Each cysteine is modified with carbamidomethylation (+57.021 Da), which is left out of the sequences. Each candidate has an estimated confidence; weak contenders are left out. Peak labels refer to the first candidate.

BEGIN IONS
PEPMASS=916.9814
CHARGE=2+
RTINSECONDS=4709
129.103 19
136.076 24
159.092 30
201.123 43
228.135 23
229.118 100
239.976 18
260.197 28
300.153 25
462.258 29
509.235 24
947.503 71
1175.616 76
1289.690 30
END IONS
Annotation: 260.197 y2 +LK; 462.258 y4 +SD; 947.503 y9; 1175.616 y11 +DI; 229.118 b2 +DL; 300.153 b3 +A; 129.103 y1-H2O; 201.123 a2
Peptide call: DLASSAIDISDGLISDLK
Conf.: 90%
PTMs: none
Molecular formula: C78H133N19O31
Share of listed intensity explained: 72%
Bonds covered: 6 of 17
Observed mass: 1831.948 Da
Stretches of unproven order: D1-L2, S4-I7, D8-I9, S10-I14, S15-D16, L17-K18

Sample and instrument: The proteins had been digested by trypsin. Recorded with HCD fragmentation (instrument: Q Exactive HF).